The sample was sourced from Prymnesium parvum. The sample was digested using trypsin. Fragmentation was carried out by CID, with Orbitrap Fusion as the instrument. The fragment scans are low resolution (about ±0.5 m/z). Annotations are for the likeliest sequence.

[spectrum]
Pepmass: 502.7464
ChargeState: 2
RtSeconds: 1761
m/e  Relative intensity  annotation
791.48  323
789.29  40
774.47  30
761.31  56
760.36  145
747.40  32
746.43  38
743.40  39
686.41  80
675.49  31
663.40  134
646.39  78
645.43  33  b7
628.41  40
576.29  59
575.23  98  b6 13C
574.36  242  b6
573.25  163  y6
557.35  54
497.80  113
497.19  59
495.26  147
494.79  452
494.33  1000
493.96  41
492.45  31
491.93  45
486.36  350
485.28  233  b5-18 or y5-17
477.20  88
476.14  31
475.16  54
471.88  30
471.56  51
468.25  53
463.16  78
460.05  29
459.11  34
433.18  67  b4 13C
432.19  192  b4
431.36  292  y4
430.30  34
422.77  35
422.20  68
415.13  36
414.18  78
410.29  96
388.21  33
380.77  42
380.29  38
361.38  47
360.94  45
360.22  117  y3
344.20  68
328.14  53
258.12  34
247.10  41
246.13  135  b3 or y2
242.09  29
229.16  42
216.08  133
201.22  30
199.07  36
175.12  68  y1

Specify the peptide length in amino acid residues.
The peptide has 10 residues.

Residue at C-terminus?
R, arginine.

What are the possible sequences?
SGTWAAANAR, near certain, 99%

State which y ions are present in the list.
y1, y3, y4 and y6.